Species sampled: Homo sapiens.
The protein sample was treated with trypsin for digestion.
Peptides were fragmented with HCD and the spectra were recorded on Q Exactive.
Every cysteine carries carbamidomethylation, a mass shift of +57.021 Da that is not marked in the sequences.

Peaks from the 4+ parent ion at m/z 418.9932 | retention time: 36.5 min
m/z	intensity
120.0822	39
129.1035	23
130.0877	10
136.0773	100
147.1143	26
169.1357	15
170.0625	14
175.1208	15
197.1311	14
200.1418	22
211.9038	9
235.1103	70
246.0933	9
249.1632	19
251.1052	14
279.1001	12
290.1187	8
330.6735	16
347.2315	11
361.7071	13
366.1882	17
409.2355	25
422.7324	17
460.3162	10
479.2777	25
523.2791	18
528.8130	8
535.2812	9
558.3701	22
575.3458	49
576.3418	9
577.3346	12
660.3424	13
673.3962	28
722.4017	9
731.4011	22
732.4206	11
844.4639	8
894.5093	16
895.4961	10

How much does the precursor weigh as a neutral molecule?
1671.944 Da [(m/z − 1.00728) × 4].

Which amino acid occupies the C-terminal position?
Arginine (R).

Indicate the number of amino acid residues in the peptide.
The peptide has 15 residues.

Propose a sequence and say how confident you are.
- LYGSVPVLLAHNPHR | confident, 99%

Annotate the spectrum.
* 175.12 = y1
* 409.24 = y3
* 523.28 = y4
* 660.34 = y5
* 330.67 = y5++
* 366.19 = y6++
* 844.46 = y7
* 422.73 = y7++
* 479.28 = y8++
* 528.81 = y9++
* 577.33 = y10++
* 249.16 = a2
* 136.08 = immonium Y